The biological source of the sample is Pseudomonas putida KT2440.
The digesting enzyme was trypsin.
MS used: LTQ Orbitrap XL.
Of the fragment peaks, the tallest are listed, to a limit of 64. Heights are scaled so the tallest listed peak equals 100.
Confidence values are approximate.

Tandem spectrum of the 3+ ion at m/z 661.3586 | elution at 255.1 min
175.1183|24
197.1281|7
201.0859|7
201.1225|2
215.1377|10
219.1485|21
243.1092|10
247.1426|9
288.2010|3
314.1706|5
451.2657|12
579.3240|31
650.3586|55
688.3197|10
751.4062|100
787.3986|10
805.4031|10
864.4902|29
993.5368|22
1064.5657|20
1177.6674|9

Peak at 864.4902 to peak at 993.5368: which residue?
The separation is 129.0466, consistent with glutamate (E) at residue mass 129.0426.

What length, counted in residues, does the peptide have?
Number of residues: 17.

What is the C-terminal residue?
R, that is, arginine.

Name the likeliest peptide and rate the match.
VFTEQTVLAEITAQYLR
Assignment confidence: 0.99

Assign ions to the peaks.
175.1183,y(1)+
288.2010,y(2)+
451.2657,y(3)+
579.3240,y(4)+
650.3586,y(5)+
751.4062,y(6)+
864.4902,y(7)+
993.5368,y(8)+
1064.5657,y(9)+
1177.6674,y(10)+
247.1426,b(2)+
805.4031,b(7)+
688.3197,b(6)-H2O+
787.3986,b(7)-H2O+
219.1485,a(2)+
197.1281,internal IT-H2O
201.0859,internal AE
201.1225,internal TV
215.1377,internal IT
314.1706,internal LAE